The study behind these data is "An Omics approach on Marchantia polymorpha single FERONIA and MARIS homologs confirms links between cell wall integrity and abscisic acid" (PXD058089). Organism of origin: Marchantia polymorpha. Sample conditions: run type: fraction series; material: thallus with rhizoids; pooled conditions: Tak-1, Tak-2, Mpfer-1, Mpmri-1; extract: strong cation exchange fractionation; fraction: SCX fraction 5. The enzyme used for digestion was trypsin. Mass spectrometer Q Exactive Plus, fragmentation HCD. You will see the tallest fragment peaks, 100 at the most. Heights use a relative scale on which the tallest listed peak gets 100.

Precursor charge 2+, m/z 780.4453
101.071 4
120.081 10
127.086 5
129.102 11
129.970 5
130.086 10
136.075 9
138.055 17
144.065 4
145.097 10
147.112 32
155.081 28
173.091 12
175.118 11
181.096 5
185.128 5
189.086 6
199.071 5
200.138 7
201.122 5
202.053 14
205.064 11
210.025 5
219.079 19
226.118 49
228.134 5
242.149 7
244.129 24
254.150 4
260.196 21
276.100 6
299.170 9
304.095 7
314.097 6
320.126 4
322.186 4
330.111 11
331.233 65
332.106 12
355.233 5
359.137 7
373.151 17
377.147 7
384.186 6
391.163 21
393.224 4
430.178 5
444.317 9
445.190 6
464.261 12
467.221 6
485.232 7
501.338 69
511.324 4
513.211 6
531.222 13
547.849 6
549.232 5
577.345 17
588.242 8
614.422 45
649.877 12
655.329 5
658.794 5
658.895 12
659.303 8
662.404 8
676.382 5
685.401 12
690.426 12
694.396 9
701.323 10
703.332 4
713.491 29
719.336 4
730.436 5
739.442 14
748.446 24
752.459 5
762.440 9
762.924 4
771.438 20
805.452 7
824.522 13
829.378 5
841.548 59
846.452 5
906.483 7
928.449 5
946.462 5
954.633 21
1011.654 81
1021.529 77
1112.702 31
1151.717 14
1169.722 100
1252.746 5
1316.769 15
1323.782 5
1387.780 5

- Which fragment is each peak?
  101.071 immonium Q, 129.102 y1-H2O, 130.086 y1-NH3, 145.097 a2, 147.112 y1, 155.081 b2-H2O, 173.091 b2, 185.128 IA internal, 200.138 QV-CO internal, 205.064 M[Oxidation]G internal, 219.079 AM[Oxidation] internal, 226.118 b3-H2O, 228.134 QV internal, 242.149 IQ internal, 244.129 b3, 260.196 y2, 276.100 AM[Oxidation]G internal, 299.170 GIQ internal, 320.126 TAM[Oxidation] internal, 331.233 y3, 355.233 IGIA internal, 373.151 b4-H2O, 377.147 TAM[Oxidation]G internal, 384.186 b5-CH4SO, 391.163 b4, 430.178 b5-H2O, 444.317 y4, 485.232 b6-CH4SO, 501.338 y5, 531.222 b6-H2O, 547.849 y11-H2O^2+, 549.232 b6, 588.242 b7-H2O, 614.422 y6, 649.877 y13-H2O^2+, 662.404 y14-CH4SO^2+, 685.401 y14-H2O^2+, 694.396 y14^2+, 701.323 b8-H2O, 713.491 y7, 719.336 b8, 748.446 p-CH4SO^2+, 771.438 p-H2O^2+, 824.522 y8-NH3, 829.378 b9-H2O, 841.548 y8, 928.449 b10-H2O, 946.462 b10, 954.633 y9, 1011.654 y10, 1112.702 y11, 1151.717 y12-H2O, 1169.722 y12

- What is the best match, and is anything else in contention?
  ATAM[Oxidation]GTGIQVIGIALK
ID confidence: 99%

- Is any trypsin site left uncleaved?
  No.